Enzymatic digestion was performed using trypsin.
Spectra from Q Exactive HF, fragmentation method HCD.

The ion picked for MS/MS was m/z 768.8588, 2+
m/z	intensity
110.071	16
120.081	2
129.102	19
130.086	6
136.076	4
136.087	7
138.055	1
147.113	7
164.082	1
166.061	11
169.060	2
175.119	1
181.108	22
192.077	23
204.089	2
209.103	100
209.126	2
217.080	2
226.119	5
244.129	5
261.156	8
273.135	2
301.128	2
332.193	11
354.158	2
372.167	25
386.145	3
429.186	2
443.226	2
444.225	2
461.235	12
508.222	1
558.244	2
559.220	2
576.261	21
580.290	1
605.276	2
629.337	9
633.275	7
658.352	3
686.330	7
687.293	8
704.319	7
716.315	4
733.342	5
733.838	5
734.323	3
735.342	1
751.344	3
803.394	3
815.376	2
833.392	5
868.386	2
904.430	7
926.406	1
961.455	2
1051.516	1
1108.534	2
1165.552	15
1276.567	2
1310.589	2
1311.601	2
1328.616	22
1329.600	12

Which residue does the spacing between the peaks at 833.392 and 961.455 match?
With a residue mass of 128.059, glutamine (Q) matches the gap of 128.063.

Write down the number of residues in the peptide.
Length: 14 residues.

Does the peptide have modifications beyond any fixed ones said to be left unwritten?
Yes. Mods: deamidation on N10.

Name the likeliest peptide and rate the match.
AHYGGFTVQN(deam)EANK
How sure: 99%

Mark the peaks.
y1 147.11
y2 261.16
y3 332.19
y4 461.24
y5 576.26
y6 704.32
y7 803.39
y8 904.43
y9 1051.52
y10 1108.53
y11 1165.55
y12 1328.62
y13++ 733.34
b2 209.10
b3 372.17
b4 429.19
b6 633.28
b7 734.32
b8 833.39
b9 961.46
b12 1276.57
y1-H2O 129.10
y1-NH3 130.09
y2-NH3 244.13
y4-H2O 443.23
y5-H2O 558.24
y6-NH3 687.29
y12-H2O 1310.59
y12-NH3 1311.60
b3-H2O 354.16
b7-H2O 716.32
b8-H2O 815.38
a2 181.11
int HY-CO 273.14
int HY 301.13
immonium H 110.07
immonium F 120.08
immonium Y 136.08
y13++ isotope 733.84

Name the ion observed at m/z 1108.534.
mz=1108.534; ion=y10; description=the last 10 residues (GFTVQNEANK), charge 1+